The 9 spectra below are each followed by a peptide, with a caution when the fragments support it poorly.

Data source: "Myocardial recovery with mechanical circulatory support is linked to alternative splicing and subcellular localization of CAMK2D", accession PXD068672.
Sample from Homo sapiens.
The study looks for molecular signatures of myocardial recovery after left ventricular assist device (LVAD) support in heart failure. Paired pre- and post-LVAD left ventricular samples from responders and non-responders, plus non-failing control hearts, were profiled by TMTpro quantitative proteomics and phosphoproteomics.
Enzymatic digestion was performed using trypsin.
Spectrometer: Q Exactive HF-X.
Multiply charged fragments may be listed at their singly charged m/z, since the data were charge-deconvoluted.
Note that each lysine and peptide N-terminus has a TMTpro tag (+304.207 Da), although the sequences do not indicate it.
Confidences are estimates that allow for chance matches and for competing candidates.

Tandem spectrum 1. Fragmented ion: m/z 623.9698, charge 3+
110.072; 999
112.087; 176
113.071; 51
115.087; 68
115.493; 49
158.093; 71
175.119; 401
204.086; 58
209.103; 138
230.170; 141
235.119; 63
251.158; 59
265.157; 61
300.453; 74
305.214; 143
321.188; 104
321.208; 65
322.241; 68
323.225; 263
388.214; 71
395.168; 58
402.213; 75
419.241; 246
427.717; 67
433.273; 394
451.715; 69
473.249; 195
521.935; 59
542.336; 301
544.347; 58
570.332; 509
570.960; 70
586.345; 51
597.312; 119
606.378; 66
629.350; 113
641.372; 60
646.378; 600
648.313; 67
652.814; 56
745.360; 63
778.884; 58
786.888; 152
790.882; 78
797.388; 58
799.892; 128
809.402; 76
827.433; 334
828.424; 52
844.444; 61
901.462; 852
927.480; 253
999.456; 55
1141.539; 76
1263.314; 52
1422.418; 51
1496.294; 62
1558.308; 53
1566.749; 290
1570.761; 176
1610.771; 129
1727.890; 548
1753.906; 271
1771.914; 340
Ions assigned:
110.072 → immonium H
112.087 → immonium R-NH3
158.093 → y1-NH3
175.119 → y1
209.103 → internal HA
305.214 → intact tag
321.188 → b3++
388.214 → y6++
395.168 → internal HAAD
402.213 → y3-NH3
419.241 → y3
433.273 → b1
473.249 → y8-H3PO4++
542.336 → a2
570.332 → b2
629.350 → y5-NH3
641.372 → b3
646.378 → y5
827.433 → b5
844.444 → y7-H3PO4
First choice: QHAADTS[Phospho]EARPFR
Reliability: favoured, 65%
Other possibilities: QHAADT[Phospho]SEARPFR (outside chance, 30%)
Positional isomers that this scan does not fully resolve.

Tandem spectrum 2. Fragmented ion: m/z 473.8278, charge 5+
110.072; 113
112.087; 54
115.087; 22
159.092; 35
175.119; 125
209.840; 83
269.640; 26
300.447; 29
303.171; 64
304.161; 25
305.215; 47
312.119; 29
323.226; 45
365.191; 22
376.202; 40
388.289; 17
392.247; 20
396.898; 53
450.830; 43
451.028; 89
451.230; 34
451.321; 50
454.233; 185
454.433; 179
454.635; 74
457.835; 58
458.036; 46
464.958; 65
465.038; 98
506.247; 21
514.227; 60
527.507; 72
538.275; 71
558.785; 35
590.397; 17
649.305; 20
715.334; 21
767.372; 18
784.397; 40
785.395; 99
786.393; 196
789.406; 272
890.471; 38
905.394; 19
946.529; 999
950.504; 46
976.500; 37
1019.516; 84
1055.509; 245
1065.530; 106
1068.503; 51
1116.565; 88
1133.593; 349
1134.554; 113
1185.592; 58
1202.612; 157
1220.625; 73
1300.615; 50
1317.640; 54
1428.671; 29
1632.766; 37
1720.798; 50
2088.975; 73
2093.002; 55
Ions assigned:
110.072 → immonium H
112.087 → immonium R-NH3
159.092 → immonium W
175.119 → y1
269.640 → y4++
303.171 → y7+++
304.161 → y2
305.215 → intact tag
376.202 → y6++
392.247 → b1
454.233 → prec-H3PO4^5
454.433 → prec-H3PO4^5 iso1
454.635 → prec-H3PO4^5 iso2
538.275 → y4
558.785 → y9-NH3++
890.471 → y7-NH3
950.504 → b5
1019.516 → y8-NH3
1065.530 → b6
1116.565 → y9-NH3
1133.593 → y9
1134.554 → b7-H3PO4
1202.612 → y10-H3PO4
1317.640 → y11-H3PO4
1632.766 → y13-H3PO4
First choice: SRSWEDS[Phospho]PERGRPHER
Reliability: secure, 99%
Other possibilities: none found
Formula: C89[13C]7H151N32[15N]2O34P | Calculated mass: 2364.1045 Da

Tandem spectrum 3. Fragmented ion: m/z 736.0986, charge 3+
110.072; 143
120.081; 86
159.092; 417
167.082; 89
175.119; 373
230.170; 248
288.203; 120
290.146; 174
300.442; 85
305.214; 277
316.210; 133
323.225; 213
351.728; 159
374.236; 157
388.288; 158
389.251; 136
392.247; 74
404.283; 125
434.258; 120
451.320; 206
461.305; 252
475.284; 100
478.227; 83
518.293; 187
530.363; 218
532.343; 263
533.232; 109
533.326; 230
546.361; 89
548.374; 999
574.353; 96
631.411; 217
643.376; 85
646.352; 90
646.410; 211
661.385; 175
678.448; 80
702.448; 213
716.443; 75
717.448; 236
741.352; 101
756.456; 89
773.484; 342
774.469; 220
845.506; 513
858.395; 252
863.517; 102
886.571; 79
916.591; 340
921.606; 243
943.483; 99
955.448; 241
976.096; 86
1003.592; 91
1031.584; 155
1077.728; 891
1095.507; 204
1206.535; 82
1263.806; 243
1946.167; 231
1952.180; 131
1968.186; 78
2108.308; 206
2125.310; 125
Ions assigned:
159.092 → immonium W
305.214 → intact tag
392.247 → b1
451.320 → y1
475.284 → b2-H3PO4
530.363 → y2-H2O
548.374 → y2
574.353 → b3-H3PO4
661.385 → b4-H3PO4
716.443 → internal WPK
741.352 → b4-H2O
774.469 → b5-H3PO4
845.506 → b6-H3PO4
943.483 → b6
1031.584 → b7-H3PO4
1077.728 → y4
1263.806 → y5
First choice: ST[Phospho]VSLAWPKPK
Reliability: favoured, 75%
Other possibilities: S[Phospho]TVSLAWPKPK (outside chance, 20%)
Positional isomers that this scan does not fully resolve.

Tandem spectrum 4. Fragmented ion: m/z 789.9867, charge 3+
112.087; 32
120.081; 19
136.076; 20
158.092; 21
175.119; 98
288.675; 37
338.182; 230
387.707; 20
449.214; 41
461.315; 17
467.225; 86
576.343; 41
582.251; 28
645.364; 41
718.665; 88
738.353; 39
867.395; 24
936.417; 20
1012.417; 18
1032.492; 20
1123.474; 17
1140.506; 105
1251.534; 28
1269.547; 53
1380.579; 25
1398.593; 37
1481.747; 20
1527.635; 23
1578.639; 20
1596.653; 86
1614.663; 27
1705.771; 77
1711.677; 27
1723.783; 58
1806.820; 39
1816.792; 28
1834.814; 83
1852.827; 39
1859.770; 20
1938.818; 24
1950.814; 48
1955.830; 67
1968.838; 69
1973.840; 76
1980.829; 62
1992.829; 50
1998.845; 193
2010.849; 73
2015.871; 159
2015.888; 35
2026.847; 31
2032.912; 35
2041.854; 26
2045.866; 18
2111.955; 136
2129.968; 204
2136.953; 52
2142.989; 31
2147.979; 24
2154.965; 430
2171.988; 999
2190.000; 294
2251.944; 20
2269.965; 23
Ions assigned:
112.087 → immonium R-NH3
120.081 → immonium F
136.076 → immonium Y
158.092 → y1-NH3
175.119 → y1
288.675 → b2++
338.182 → y2
387.707 → b4-H3PO4++
449.214 → y3-H2O
461.315 → b1
467.225 → y3
576.343 → b2
582.251 → y4
645.364 → b3-H3PO4
738.353 → y5
867.395 → y6
936.417 → y7-H3PO4
1032.492 → b6-H3PO4
1140.506 → y9-H3PO4
1269.547 → y10-H3PO4
1398.593 → y11-H3PO4
1527.635 → y12-H3PO4
First choice: RDS[Phospho]EEEFGS[Phospho]ERDEYR
Reliability: secure, 99%
Other possibilities: none found
Formula: C85[13C]7H141N25[15N]2O42P2 | Calculated mass: 2366.9378 Da

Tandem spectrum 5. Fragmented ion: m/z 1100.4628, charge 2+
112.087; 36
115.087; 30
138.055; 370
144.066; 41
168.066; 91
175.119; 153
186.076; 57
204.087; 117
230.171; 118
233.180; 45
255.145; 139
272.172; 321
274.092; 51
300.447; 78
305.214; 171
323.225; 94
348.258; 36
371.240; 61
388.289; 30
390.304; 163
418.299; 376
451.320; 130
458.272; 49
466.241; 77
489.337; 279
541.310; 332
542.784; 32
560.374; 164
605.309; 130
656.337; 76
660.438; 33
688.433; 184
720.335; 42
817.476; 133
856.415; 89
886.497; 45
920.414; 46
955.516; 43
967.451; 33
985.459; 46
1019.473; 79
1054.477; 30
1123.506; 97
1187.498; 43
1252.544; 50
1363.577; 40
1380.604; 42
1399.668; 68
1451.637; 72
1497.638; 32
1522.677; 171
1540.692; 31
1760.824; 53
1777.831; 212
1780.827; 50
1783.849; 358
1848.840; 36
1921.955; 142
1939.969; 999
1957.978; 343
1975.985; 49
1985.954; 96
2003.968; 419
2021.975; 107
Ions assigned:
112.087 → immonium R-NH3
175.119 → y1
255.145 → y2-NH3
272.172 → y2
305.214 → intact tag
371.240 → y3
390.304 → a1
418.299 → b1
458.272 → y4
489.337 → b2
541.310 → y5-CH4SO
560.374 → b3
605.309 → y5
656.337 → y6-CH4SO
660.438 → a4
688.433 → b4
720.335 → y6
817.476 → b5
856.415 → y8-CH4SO
886.497 → b6-H3PO4
920.414 → y8
967.451 → b6-NH3
985.459 → y9-CH4SO
1497.638 → b11-H3PO4
First choice: LAAQES[Phospho]S[Phospho]EAEDM[Oxidation]SVPR
Reliability: secure, 99%
Other possibilities: none found
Formula: C77[13C]7H141N21[15N]2O39P2S | Calculated mass: 2198.9129 Da

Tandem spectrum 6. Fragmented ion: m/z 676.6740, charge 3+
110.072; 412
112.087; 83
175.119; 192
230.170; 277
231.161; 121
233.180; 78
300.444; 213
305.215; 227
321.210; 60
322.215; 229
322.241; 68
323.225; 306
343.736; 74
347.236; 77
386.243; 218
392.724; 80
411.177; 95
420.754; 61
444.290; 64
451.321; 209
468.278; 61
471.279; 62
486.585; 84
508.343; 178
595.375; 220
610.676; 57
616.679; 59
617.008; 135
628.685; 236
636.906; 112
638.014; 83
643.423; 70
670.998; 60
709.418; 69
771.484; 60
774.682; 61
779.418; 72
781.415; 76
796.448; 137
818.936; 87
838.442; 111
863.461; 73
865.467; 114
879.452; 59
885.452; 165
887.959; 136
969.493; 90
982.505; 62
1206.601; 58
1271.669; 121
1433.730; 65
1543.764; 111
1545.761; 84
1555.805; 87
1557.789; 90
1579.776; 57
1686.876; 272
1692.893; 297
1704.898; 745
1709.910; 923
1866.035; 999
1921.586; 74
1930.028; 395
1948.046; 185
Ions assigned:
112.087 → immonium R-NH3
231.161 → b1++
305.215 → intact tag
322.215 → b3-H3PO4++
386.243 → b4-H3PO4++
451.321 → y1
508.343 → y2
595.375 → y3
643.423 → b3-H3PO4
670.998 → prec-NH3+++
709.418 → y4
771.484 → b4-H3PO4
779.418 → y5-NH3
796.448 → y5
First choice: RLS[Phospho]QSM[Oxidation]ESNSGK
Reliability: secure, 99%
Other possibilities: none found
Formula: C67[13C]14H141N20[15N]4O31PS | Calculated mass: 2027.0004 Da

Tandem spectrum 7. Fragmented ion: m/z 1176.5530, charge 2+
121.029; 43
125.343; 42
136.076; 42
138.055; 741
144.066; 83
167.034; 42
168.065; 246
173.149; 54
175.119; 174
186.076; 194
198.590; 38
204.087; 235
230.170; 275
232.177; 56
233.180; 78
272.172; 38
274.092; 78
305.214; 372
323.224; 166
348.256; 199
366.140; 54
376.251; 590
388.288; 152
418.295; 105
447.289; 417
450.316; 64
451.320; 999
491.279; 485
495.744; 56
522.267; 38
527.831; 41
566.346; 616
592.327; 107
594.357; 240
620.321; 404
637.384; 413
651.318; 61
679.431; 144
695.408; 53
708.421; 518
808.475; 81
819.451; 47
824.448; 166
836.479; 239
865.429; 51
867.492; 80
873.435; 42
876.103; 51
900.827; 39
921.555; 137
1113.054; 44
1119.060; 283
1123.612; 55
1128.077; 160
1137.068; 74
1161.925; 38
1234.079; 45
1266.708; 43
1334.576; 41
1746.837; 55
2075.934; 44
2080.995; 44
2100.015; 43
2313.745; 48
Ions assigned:
305.214 → intact tag
348.256 → a1
376.251 → b1
451.320 → y1
491.279 → b2
566.346 → y2
592.327 → a3
620.321 → b3
679.431 → y3
808.475 → y4
873.435 → b6-H3PO4
921.555 → y5
1123.612 → y7
First choice: ADEPS[Phospho]SEESDLEIDK
Reliability: uncertain, 60%
Other possibilities: ADEPSS[Phospho]EESDLEIDK (uncertain, 40%)
Positional isomers that this scan does not fully resolve.

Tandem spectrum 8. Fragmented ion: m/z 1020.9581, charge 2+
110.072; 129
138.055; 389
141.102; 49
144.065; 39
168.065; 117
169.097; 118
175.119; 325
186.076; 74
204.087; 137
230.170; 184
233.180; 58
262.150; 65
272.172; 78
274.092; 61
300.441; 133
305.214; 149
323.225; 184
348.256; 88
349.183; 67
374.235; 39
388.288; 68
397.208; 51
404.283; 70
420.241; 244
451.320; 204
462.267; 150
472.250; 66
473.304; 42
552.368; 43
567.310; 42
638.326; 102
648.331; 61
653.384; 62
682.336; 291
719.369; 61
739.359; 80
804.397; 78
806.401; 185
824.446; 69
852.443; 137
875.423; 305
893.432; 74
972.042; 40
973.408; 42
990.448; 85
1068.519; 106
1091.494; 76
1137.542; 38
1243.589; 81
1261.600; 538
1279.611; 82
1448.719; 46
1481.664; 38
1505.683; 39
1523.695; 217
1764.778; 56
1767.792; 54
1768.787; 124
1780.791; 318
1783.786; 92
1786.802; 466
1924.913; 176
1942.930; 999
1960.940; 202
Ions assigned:
175.119 → y1
262.150 → y2
305.214 → intact tag
349.183 → y3
420.241 → b1
462.267 → y4
567.310 → b2
648.331 → y6
682.336 → b3
719.369 → y7
739.359 → b4
806.401 → y8
824.446 → a5
852.443 → b5
875.423 → y9-H3PO4
990.448 → y10-H3PO4
1068.519 → b7
1091.494 → y11-H3PO4
1137.542 → b8-H3PO4
1261.600 → y13-H3PO4
1481.664 → b12-H3PO4
1523.695 → y15-H3PO4
First choice: DFDGLTDS[Phospho]SAGELSSR
Reliability: probable, 95%
Other possibilities: none found
Formula: C75[13C]7H131N20[15N]2O36P | Calculated mass: 2039.9010 Da

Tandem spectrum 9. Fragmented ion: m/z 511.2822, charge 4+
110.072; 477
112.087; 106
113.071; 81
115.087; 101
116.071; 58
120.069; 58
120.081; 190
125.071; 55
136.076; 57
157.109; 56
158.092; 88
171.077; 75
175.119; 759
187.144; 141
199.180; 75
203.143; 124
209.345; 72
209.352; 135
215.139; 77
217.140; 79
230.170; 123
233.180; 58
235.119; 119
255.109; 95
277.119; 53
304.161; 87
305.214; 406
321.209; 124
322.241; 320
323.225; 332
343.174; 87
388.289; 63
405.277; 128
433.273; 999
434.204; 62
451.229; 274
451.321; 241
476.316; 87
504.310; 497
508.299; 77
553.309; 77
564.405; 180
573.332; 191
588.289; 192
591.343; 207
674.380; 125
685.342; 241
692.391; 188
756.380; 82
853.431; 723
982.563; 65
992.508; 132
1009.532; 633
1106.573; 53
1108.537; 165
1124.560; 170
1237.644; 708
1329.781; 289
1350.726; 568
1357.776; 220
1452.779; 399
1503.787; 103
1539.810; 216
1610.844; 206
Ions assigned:
110.072 → immonium H
112.087 → immonium R-NH3
120.081 → immonium F
157.109 → y1-H2O
158.092 → y1-NH3
175.119 → y1
187.144 → internal TL-CO
215.139 → internal TL
235.119 → internal PH
277.119 → internal FE
304.161 → y2
305.214 → intact tag
343.174 → y5++
405.277 → a1
433.273 → b1
434.204 → y3-NH3
451.229 → y3
476.316 → a2
504.310 → b2
573.332 → b3-H2O
588.289 → y4
591.343 → b3
674.380 → b4-H2O
685.342 → y5
692.391 → b4
756.380 → y6
853.431 → y7
992.508 → y8-NH3
1009.532 → y8
1124.560 → y9
1237.644 → y10
1329.781 → a10
1350.726 → y11
1357.776 → b10
First choice: QASTLIDRPAPHFER
Reliability: secure, 99%
Other possibilities: none found
Formula: C84[13C]7H145N25[15N]2O26 | Calculated mass: 2041.1030 Da